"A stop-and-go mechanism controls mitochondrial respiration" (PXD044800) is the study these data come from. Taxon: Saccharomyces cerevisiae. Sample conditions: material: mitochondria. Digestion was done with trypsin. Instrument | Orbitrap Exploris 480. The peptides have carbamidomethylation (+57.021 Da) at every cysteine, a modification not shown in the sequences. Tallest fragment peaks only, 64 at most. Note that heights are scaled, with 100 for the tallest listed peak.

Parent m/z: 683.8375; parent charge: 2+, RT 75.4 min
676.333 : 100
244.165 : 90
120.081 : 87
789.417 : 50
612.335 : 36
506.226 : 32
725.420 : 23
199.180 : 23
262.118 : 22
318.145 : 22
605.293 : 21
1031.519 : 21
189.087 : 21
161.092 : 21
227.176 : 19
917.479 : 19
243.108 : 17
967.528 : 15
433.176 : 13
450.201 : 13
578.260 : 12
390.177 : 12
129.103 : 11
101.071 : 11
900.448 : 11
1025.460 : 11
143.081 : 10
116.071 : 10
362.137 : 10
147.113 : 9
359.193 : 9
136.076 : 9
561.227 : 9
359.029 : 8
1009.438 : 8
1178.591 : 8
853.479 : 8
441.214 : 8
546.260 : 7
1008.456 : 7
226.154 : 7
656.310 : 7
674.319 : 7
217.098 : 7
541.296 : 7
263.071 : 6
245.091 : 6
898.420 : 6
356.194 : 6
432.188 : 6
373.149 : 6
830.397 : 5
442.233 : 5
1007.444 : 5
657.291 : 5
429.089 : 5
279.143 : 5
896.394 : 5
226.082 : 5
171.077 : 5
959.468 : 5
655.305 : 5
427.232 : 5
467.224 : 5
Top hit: STFNQIAVM[Oxidation]DPK
Confidence: very strong, 99%
Modified residues: oxidation on M9
Calculated mass: 1365.6599 Da
Precursor error: +0.4 ppm
Share of listed intensity explained: 78%
Cleavages seen: 10 of 11
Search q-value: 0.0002
Source protein: Glycerol-3-phosphate dehydrogenase, mitochondrial (GUT2, P32191)
Organism: Saccharomyces cerevisiae
Observed mass: 1365.660 Da
Stretches of unproven order: S1-T2
Matched peaks:
147.113  y1
244.165  y2
359.193  y3
506.226  y4
605.293  y5
676.333  y6
789.417  y7
917.479  y8
1031.519  y9
1178.591  y10
189.087  b2
450.201  b4
578.260  b5
129.103  y1-H2O
226.154  y2-H2O
442.233  y4-CH4SO
541.296  y5-CH4SO
612.335  y6-CH4SO
725.420  y7-CH4SO
853.479  y8-CH4SO
900.448  y8-NH3
171.077  b2-H2O
318.145  b3-H2O
432.188  b4-H2O
433.176  b4-NH3
561.227  b5-NH3
674.319  b6-NH3
161.092  a2
243.108  int. NQ
262.118  int. FN
263.071  int. M[Oxidation]D
356.194  int. NQI
362.137  int. VM[Oxidation]D
390.177  int. FNQ
427.232  int. NQIA
101.071  Q immonium
120.081  F immonium